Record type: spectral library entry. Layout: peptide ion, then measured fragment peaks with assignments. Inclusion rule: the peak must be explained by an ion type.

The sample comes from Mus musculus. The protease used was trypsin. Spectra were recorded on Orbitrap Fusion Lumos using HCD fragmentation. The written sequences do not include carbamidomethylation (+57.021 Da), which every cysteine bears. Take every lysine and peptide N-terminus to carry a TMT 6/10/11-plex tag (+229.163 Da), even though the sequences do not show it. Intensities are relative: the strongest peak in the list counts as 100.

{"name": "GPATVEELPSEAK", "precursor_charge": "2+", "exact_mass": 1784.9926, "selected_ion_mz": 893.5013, "m_z": [230.170, 913.482, 760.440, 784.440, 376.276, 556.329, 1026.568, 447.313, 427.286, 455.281, 998.571, 885.488, 287.191, 655.397, 873.523, 259.197, 528.334, 1002.564, 627.403, 576.355, 756.445, 1131.611, 538.317, 1113.605, 229.118, 384.243], "h": [100, 77, 77, 39, 35, 35, 32, 28, 21, 21, 20, 17, 16, 16, 14, 13, 12, 11, 10, 9, 9, 9, 7, 6, 6, 6], "ion": ["cleaved tag", "b7", "y5", "b6", "y1", "b4", "b8", "y2", "a3", "b3", "a8", "a7", "b1", "b5", "y6", "a1", "a4", "y7", "a5", "y3", "a6", "y8", "b4-H2O", "y8-H2O", "internal VE", "b2"]}
Posterior probability: 99%

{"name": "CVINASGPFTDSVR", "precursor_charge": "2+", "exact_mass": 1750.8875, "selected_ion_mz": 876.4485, "m_z": [230.170, 390.200, 361.219, 716.396, 489.269, 175.119, 362.205, 1150.543, 602.352, 931.484, 461.274, 1263.633, 874.464, 787.433, 1036.507, 878.437, 965.469, 1362.696, 461.203, 187.108, 217.133, 346.176, 158.092, 274.187, 574.357, 245.128, 867.935, 804.389, 343.208], "h": [100, 97, 85, 64, 56, 50, 48, 41, 37, 36, 33, 28, 28, 26, 24, 17, 17, 15, 13, 13, 13, 12, 11, 11, 10, 10, 9, 8, 7], "ion": ["cleaved tag", "b1", "y3", "b4", "b2", "y1", "a1", "y11", "b3", "b7", "a2", "y12", "b6", "b5", "y10", "y8", "y9", "y13", "internal PFTD", "internal SV", "internal PF-CO", "internal PFT", "y1-NH3", "y2", "a3", "internal PF", "parent-NH3++", "y7-NH3", "y3-H2O"]}
Posterior probability: 99%